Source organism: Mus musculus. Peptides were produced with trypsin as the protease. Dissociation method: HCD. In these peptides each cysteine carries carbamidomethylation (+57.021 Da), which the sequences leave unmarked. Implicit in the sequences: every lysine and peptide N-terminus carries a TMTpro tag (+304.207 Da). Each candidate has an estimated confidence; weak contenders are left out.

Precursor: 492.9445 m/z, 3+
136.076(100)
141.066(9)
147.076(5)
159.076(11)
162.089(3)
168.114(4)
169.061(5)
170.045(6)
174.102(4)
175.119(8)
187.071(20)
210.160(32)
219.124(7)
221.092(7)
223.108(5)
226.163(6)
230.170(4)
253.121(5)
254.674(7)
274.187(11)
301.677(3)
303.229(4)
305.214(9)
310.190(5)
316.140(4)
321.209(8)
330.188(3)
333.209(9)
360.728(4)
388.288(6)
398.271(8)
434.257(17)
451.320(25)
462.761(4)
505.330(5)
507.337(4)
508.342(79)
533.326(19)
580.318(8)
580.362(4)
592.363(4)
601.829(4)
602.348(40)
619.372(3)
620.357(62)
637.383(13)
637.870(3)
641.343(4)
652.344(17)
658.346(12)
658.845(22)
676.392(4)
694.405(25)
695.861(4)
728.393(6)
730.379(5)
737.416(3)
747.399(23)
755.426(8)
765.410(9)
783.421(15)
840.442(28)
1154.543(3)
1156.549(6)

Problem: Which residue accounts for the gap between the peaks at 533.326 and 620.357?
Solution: Measured gap 87.031 versus residue mass 87.032: a match to serine (S).

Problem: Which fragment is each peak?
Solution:
| m/z | ion |
|---|---|
| 451.320 | y1 |
| 226.163 | y1++ |
| 508.342 | y2 |
| 254.674 | y2++ |
| 637.383 | y3 |
| 694.405 | y4 |
| 434.257 | b1 |
| 533.326 | b2 |
| 620.357 | b3 |
| 783.421 | b4 |
| 840.442 | b5 |
| 619.372 | y3-H2O |
| 310.190 | y3-H2O++ |
| 676.392 | y4-H2O |
| 602.348 | b3-H2O |
| 765.410 | b4-H2O |
| 505.330 | a2 |
| 592.363 | a3 |
| 755.426 | a4 |
| 159.076 | int(GE-CO) |
| 169.061 | int(GE-H2O) |
| 187.071 | int(GE) |
| 221.092 | int(YG) |
| 136.076 | immonium Y |
| 305.214 | intact tag |

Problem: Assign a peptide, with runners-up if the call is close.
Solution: EVSYGEGK
Confidence in the match: 0.99